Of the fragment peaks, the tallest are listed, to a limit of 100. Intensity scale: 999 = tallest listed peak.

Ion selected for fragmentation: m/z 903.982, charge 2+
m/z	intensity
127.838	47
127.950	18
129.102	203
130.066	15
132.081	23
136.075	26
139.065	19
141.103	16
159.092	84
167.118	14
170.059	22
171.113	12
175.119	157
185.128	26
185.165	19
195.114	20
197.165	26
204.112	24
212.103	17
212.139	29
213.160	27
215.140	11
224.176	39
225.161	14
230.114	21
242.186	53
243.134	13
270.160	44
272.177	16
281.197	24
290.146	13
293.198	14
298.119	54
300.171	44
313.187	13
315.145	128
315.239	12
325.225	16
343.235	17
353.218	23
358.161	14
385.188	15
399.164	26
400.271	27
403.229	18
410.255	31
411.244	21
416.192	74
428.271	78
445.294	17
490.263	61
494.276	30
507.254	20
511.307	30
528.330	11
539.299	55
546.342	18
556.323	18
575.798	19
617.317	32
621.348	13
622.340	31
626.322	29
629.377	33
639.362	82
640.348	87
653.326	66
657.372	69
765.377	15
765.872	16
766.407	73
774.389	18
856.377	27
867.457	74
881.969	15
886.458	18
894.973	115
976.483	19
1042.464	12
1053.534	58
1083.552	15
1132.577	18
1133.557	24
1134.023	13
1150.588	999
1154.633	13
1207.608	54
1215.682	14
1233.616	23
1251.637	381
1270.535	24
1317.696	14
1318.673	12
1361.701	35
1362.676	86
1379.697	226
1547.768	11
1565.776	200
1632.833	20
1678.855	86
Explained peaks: [(175.119, "y(1) +R"), (290.146, "y(2) +D"), (403.229, "y(3) +L"), (490.263, "y(4) +S"), (653.326, "y(5) +Y"), (766.407, "y(6) +L"), (867.457, "y(7) +T"), (1053.534, "y(8) +W"), (1150.588, "y(9) +P"), (575.798, "y(9)^2"), (1251.637, "y(10) +T"), (626.322, "y(10)^2"), (1379.697, "y(11) +Q"), (1565.776, "y(12) +W"), (1678.855, "y(13) +L"), (242.186, "b(2) +KL"), (556.323, "b(4) +WQ"), (657.372, "b(5) +T"), (1154.633, "b(9)"), (1317.696, "b(10) +Y"), (1632.833, "b(13) +SLD"), (1132.577, "y(9)-H2O"), (1133.557, "y(9)-NH3"), (1233.616, "y(10)-H2O"), (617.317, "y(10)-H2O^2"), (1362.676, "y(11)-NH3"), (1547.768, "y(12)-H2O"), (774.389, "y(12)-H2O^2"), (224.176, "b(2)-H2O"), (225.161, "b(2)-NH3"), (410.255, "b(3)-H2O"), (411.244, "b(3)-NH3"), (539.299, "b(4)-NH3"), (639.362, "b(5)-H2O"), (640.348, "b(5)-NH3"), (400.271, "a(3)"), (528.330, "a(4)"), (629.377, "a(5)"), (894.973, "p-H2O^2"), (212.103, "internal QT-H2O"), (215.140, "internal TL"), (230.114, "internal QT"), (272.177, "internal LW-CO"), (300.171, "internal LW"), (315.145, "internal WQ"), (385.188, "internal TPW"), (416.192, "internal WQT"), (136.075, "Imm-Y"), (159.092, "Imm-W")]
Putative IDs:
#1 KLWQTPWTLYSLDR (high)
PTMs: none
Elemental formula: C86H127N21O22
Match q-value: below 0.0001
Precursor neutral mass: 1805.949 Da
Order not shown by the fragments: none

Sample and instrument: Sample organism: Maribacter sp. MAR_2009_72. The sample: strain: MAR_2009_72 (DSM 29384); material: cells; medium: HaHa_100V with 0.3 g/L casamino acids; treatment: galactose; dose: 2 g/L; time: harvest at OD600 0.25. Proteolytic enzyme: trypsin. Acquired on Q Exactive HF with HCD.